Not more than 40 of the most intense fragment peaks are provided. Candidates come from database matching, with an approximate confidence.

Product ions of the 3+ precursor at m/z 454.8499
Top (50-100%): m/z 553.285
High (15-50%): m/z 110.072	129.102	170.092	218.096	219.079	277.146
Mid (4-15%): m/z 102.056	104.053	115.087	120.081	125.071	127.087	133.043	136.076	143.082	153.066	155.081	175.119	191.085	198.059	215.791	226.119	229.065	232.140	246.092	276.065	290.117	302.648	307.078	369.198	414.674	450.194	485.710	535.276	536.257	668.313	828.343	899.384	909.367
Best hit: NMM[Oxidation]AAC[Carbamidomethyl]DPSHGR
Estimated probability: 99%
Mods: oxidation on M3 and carbamidomethylation on C6
Theoretical neutral mass: 1361.5275 Da
Precursor error: +0.3 ppm
Share of listed intensity explained: 70%
Backbone bonds with an ion: 9 of 11
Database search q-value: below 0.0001
Protein match: Tubulin beta-3 chain (TUB-3, Q9NFZ5)
Protein's organism: Echinococcus multilocularis
Observed mass: 1361.528 Da
Residues whose order the peaks leave open: N1-M2, P8-S9
Ions assigned:
y1	175.119
y2	232.140
y3	369.198
y5	553.285
y5(2+)	277.146
y6	668.313
y7	828.343
y7(2+)	414.674
y8	899.384
y8(2+)	450.194
y9(2+)	485.710
b2	246.092
y5-H2O	535.276
y5-NH3	536.257
b2-NH3	229.065
a2	218.096
internal AA-CO	115.087
internal AA	143.082
internal M[Oxidation]A-CO	191.085
internal M[Oxidation]A	219.079
internal C[Carbamidomethyl]D	276.065
internal M[Oxidation]AA	290.117
imm M	104.053
imm H	110.072
imm C(cam)	133.043

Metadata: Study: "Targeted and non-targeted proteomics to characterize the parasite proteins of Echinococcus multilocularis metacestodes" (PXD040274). The sample derives from Echinococcus multilocularis. Conditions of this sample: material: metacestode vesicle tissue; method: nanoLC C18, Q Exactive, data-dependent label-free. The protease used was trypsin. MS/MS fragmentation: HCD.